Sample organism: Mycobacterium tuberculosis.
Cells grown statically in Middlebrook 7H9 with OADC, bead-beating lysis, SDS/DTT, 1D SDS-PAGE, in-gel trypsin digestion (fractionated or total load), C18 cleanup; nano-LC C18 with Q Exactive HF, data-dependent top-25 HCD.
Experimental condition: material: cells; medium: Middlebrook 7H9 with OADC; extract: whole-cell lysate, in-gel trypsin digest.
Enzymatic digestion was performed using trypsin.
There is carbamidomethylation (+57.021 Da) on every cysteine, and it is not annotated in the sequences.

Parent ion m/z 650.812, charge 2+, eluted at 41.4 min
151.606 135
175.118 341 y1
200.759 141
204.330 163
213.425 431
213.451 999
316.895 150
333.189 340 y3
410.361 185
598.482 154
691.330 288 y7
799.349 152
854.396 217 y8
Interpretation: FGLEYTAADGTR, fairly high, 90%
Elemental formula: C57H85N15O20
Calculated mass: 1299.6095 Da
Matched intensity: 32%
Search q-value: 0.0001
Protein match: Threonine--tRNA ligase (thrS, P9WFT5)
Taxon: Mycobacterium tuberculosis
Stretches of unproven order: F1-E4, T6-D9, G10-T11